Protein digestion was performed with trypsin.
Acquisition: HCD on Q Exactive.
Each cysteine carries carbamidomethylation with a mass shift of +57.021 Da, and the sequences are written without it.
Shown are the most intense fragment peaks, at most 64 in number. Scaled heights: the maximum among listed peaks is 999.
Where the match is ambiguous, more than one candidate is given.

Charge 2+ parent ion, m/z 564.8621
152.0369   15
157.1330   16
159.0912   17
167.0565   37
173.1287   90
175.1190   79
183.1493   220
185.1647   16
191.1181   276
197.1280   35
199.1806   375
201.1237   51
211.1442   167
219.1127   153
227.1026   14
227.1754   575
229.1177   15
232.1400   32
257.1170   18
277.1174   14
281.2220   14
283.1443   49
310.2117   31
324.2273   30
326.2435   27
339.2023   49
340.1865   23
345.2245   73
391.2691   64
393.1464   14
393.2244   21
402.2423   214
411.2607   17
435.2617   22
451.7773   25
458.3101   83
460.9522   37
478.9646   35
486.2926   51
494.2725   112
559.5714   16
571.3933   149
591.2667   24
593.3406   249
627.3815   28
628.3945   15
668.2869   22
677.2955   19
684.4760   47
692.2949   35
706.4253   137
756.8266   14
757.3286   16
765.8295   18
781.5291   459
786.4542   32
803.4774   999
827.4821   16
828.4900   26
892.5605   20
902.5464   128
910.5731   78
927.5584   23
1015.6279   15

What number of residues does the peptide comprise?
Length: 10 residues.

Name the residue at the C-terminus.
Arginine, written R.

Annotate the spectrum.
173.13 -> internal VT-CO, 175.12 -> y1, 183.15 -> internal PL-CO, 197.13 -> internal VP, 199.18 -> a2, 201.12 -> internal VT, 211.14 -> internal PL, 227.18 -> b2, 310.21 -> internal LVP, 326.24 -> b3, 393.22 -> y3, 402.24 -> y7^2+, 411.26 -> internal PLVT, 451.78 -> y8^2+, 494.27 -> y4, 593.34 -> y5, 706.43 -> y6, 786.45 -> y7-NH3, 803.48 -> y7, 902.55 -> y8, 1015.63 -> y9

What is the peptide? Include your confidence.
LLVPLVTAFR
Conf.: confident
Looks chimeric with: AFEPILLLGR [z=2] - 219.11 -> b2, 232.14 -> y2, 345.22 -> y3, 458.31 -> y4, 571.39 -> y5, 684.48 -> y6, 781.53 -> y7, 910.57 -> y8